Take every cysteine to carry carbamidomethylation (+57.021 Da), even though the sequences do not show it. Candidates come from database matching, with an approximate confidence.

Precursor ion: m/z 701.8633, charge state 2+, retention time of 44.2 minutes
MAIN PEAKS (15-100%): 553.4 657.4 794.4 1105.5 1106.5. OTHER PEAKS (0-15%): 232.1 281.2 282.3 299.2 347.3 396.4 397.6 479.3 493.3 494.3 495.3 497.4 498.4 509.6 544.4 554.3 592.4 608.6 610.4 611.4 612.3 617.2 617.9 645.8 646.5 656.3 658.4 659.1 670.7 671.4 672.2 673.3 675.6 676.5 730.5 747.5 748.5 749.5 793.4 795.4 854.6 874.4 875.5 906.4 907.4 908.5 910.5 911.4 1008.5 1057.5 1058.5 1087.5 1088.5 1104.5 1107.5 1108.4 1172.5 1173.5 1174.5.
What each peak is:
y2 +GR	232.1
y4 +FN	493.3
y5 +Y	656.3
y6 +H	793.4
y7 +L	906.4
y9 +PT	1104.5
b3 +(ac)-AGK	299.2
b5 +PT	497.4
b6 +L	610.4
b7 +H	747.5
b8 +Y	910.5
b9 +F	1057.5
y9-NH3	1087.5
b3-H2O	281.2
b5-H2O	479.3
b6-H2O	592.4
b5 isotope	498.4
b6 isotope	611.4
b9 isotope	1058.5
y9-NH3 isotope	1088.5
Top candidate: (ac)-AGKPTLHYFNGR
Match confidence: very high, 99%
Calculated monoisotopic mass: 1401.7153 Da
Matched intensity: 20%
Protein: Glutathione S-transferase A1 (GSTA1, Q28035)
Protein's organism: Bos taurus
Neutral mass: 1401.712 Da
Stretches of unproven order: A1-K3, P4-T5, G11-R12

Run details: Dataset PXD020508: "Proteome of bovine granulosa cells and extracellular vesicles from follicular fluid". The sample analysed here came from Bos taurus. Cleaved with trypsin. Which instrument? LTQ Orbitrap Velos. Fragments were measured at unit resolution, so match them within 0.5 m/z.